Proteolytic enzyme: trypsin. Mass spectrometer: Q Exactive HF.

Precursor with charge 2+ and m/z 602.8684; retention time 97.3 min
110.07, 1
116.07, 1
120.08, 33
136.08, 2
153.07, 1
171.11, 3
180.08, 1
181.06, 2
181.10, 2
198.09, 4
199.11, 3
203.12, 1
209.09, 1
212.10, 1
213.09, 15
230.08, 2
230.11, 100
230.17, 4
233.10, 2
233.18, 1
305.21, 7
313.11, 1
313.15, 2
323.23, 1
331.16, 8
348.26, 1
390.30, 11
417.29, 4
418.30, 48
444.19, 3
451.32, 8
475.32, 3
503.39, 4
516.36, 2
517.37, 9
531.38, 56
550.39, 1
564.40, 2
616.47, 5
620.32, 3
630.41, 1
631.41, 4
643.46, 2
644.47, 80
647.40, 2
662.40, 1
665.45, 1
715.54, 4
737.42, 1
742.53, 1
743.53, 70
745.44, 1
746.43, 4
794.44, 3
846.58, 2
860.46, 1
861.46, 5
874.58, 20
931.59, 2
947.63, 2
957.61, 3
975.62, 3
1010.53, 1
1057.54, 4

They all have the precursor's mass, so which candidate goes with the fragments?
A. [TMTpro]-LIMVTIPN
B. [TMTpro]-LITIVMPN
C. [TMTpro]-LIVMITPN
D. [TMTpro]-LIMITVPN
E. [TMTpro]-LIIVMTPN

[TMTpro]-LIIVMTPN, candidate E.

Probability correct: 99%
Annotated peaks: 230.11 y2; 644.47 b3; 743.53 b4; 531.38 b2; 418.30 b1; 874.58 b5; 213.09 y2-NH3; 390.30 a1; 331.16 y3; 305.21 cleaved tag; 616.47 a3; 715.54 a4; 503.39 a2; 975.62 b6; 199.11 TP internal; 444.19 y4-H2O; 171.11 TP-CO internal; 957.61 b6-H2O; 846.58 a5; 233.10 MT internal; 181.10 TP-H2O internal; 313.15 y3-H2O; 947.63 a6; 212.10 y2-H2O